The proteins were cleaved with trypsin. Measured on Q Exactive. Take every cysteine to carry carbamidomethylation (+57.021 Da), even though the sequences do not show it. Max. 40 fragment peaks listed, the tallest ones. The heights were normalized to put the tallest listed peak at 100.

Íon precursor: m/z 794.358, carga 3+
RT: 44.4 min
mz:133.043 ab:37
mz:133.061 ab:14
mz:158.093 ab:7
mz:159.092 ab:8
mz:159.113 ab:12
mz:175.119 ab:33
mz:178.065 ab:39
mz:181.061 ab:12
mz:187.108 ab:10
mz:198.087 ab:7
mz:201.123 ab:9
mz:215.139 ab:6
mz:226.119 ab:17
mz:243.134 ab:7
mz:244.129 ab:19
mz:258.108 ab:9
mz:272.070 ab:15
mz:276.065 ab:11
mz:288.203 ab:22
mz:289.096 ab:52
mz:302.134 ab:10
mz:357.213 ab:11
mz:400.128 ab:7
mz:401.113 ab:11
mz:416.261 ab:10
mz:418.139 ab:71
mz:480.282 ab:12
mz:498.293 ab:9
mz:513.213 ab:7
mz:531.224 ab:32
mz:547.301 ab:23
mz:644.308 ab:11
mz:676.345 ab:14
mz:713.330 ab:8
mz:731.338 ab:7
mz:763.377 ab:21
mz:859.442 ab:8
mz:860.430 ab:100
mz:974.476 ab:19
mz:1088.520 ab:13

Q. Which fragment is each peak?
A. 133.043 a1+, 158.093 y1-NH3+, 159.113 internal SV-CO, 175.119 y1+, 187.108 internal SV, 201.123 internal LS, 215.139 internal EI-CO, 243.134 internal EI, 258.108 internal QE, 272.070 b2-NH3+, 276.065 internal DC, 288.203 y2+, 289.096 b2+, 302.134 internal SVD, 400.128 b3-H2O+, 401.113 b3-NH3+, 416.261 y3+, 418.139 b3+, 513.213 b4-H2O+, 531.224 b4+, 547.301 y4+, 644.308 b5+, 676.345 y5+, 713.330 b6-H2O+, 731.338 b6+, 763.377 y6+, 860.430 y7+, 974.476 y8+, 1088.520 y9+

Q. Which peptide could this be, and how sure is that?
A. {"CQEILSVDCSTNNPSQ[+0.9840]MQLR": 0.99}

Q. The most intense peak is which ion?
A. m/z 860.430, ion y7+, the last 7 residues (PSQMQLR), charge 1+.

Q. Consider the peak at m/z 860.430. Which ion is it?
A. The peak at m/z 860.430 is y7+: the last 7 residues (PSQMQLR), charge 1+.

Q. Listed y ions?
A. y1, y2, y3, y4, y5, y6, y7, y8 and y9.

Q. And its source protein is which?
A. Clusterin (CLU, Q29482), residues 305 to 324.